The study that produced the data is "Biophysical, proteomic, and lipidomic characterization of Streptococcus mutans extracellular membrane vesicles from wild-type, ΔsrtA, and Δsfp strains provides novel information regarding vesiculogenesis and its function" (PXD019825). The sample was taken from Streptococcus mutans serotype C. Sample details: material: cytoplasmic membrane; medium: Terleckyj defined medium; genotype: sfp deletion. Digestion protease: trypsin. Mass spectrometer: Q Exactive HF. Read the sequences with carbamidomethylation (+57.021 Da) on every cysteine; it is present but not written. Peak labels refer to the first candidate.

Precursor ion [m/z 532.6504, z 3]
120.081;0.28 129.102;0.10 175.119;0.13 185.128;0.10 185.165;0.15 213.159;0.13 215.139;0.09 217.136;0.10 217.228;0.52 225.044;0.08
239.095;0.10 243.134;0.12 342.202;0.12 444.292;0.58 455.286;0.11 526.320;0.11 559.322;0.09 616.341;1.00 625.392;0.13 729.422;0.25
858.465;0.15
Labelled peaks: 175.119: y1 +R, 444.292: y4 +GLV, 559.322: y5 +D, 616.341: y6 +G, 729.422: y7 +L, 858.465: y8 +E, 213.159: b2 +IV, 455.286: b4 +LE, 625.392: b6 +VA, 185.165: a2, 185.128: internal AL, 215.139: internal LE-CO, 243.134: internal LE, 342.202: internal VLE
Putative IDs:
1. IVLEVALELGDGLVR, 99%
Modifications: none; Elemental formula: C72H126N18O22; Calculated monoisotopic mass: 1594.9294 Da; Explained intensity: 71%; Bond coverage: 9 of 14; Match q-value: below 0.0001; Species: Streptococcus mutans; Residues the ladder does not order: I1-V2, L3-E4, V5-A6, G12-V14